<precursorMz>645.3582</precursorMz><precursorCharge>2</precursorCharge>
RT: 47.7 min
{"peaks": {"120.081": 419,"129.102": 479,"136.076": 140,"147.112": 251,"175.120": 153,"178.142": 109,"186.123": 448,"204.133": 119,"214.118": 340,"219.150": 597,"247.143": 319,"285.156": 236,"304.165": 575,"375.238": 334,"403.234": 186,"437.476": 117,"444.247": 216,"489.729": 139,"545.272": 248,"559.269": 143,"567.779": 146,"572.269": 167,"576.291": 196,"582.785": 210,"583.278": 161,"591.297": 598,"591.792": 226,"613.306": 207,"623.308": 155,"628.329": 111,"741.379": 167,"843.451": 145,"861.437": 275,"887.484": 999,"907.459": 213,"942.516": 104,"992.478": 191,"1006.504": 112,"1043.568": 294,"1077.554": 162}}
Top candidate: FVGVPDKETVAK, 90%
Mods: none; Calculated mass: 1288.7027 Da; Mass error: -0.7 ppm; Intensity explained: 45%; Bond coverage: 4 of 11; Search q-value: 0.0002; Taxon: Bacillus atrophaeus
Peak assignments:
- 147.112: y1
- 887.484: y8
- 444.247: y8²⁺
- 1043.568: y10
- 247.143: b2
- 304.165: b3
- 403.234: b4
- 129.102: y1-H2O
- 219.150: a2
- 375.238: a4
- 120.081: imm. F

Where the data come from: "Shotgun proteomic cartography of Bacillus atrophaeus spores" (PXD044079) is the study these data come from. The sample was sourced from Bacillus atrophaeus ATCC 9372. Spore proteins briefly migrated on SDS-PAGE, excised as a single band, trypsin digested, and analysed by LC-MS/MS on a Q Exactive HF. The sample: strain: ATCC 9372; material: spores; extract: SDS-PAGE single band, trypsin digest. The enzyme used for digestion was trypsin. MS/MS acquired on Q Exactive HF.